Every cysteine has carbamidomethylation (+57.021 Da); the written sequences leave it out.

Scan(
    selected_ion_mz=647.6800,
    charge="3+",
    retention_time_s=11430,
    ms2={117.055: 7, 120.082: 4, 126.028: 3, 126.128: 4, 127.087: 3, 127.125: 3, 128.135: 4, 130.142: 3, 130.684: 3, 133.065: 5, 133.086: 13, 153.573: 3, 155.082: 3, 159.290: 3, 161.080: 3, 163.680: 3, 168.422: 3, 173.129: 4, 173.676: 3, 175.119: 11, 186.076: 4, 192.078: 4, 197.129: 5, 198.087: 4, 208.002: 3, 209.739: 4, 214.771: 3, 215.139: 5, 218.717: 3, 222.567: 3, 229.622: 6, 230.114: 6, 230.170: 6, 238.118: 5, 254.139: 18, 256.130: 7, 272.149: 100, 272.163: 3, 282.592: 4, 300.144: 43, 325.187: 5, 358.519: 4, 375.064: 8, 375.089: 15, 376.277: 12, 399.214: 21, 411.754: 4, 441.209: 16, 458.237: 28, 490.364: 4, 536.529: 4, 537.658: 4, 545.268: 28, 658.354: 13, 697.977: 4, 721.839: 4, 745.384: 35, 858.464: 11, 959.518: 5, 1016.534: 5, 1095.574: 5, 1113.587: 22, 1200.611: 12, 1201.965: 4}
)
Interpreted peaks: 175.119 [y(1)], 458.237 [y(4)], 229.622 [y(4)++], 545.268 [y(5)], 658.354 [y(6)], 745.384 [y(7)], 858.464 [y(8)], 959.518 [y(9)], 1016.534 [y(10)], 1113.587 [y(11)], 1200.611 [y(12)], 441.209 [y(4)-NH3], 1095.574 [y(11)-H2O], 272.163 [a(3)], 238.118 [int(PGT-H2O)], 256.130 [int(PGT)]
Best candidate: GEIVLTQSPGTLSLSPGER 99%
Mods: none
Calculated mass: 1940.0215 Da
Error: -1.7 ppm
Cleavages seen: 10 of 18
Protein match: Immunoglobulin kappa variable 3-20 (IGKV3-20, P01619)
Protein's organism: Homo sapiens
Measured neutral mass: 1940.018 Da
Stretches of unproven order: G1-Q7, P16-E18

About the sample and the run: The material is from Homo sapiens. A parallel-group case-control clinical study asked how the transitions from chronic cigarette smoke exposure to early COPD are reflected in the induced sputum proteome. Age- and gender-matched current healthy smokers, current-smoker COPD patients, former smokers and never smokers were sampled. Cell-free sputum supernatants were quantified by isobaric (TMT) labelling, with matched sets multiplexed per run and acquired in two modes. Sample conditions: material: induced sputum supernatant. Acquired with HCD fragmentation.